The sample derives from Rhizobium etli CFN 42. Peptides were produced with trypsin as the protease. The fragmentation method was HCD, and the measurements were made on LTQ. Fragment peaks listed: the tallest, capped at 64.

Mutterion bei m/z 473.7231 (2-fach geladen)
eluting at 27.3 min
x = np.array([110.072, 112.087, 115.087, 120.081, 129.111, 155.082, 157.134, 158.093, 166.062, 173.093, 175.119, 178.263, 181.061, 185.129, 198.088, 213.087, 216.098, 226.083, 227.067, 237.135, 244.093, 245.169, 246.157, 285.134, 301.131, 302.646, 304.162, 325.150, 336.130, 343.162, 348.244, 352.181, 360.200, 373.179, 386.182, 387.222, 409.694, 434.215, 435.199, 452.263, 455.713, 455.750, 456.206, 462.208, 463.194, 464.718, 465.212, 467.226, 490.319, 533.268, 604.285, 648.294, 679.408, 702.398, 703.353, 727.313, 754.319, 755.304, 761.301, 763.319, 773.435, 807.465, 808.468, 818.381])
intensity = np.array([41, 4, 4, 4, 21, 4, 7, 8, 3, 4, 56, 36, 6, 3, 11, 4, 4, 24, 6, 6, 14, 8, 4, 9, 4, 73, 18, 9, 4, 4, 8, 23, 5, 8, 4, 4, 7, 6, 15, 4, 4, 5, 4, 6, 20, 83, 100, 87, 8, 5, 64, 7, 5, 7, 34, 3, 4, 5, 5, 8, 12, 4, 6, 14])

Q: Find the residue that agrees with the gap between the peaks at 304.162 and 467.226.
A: The interval measures 163.064 and matches tyrosine (Y), residue mass 163.063.

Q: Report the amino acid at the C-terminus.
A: Arginine (R).

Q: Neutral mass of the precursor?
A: 945.432 Da, the result of (m/z minus 1.00728) times 2.

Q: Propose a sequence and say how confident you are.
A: QDVHYER
Certainty: very high, 99%

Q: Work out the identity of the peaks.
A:
- H immonium, 110.072
- R-NH3 immonium, 112.087
- y1-NH3+, 158.093
- y1+, 175.119
- a2+, 216.098
- b2-H2O+, 226.083
- b2-NH3+, 227.067
- internal VH, 237.135
- b2+, 244.093
- internal HY, 301.131
- y4++, 302.646
- y2+, 304.162
- b3-H2O+, 325.150
- b3+, 343.162
- y5++, 352.181
- y6++, 409.694
- b4-H2O+, 462.208
- b4-NH3+, 463.194
- prec-H2O++, 464.718
- prec-NH3++, 465.212
- y3+, 467.226
- y4+, 604.285
- y5+, 703.353
- b6-H2O+, 754.319
- b6-NH3+, 755.304
- y6+, 818.381

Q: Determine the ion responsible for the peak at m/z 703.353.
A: m/z 703.353 = y5+; the last 5 residues (VHYER), charge 1+.

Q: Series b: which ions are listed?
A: b2 and b3.

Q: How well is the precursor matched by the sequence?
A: The deviation from the calculated m/z of 473.7225 is +1.3 ppm.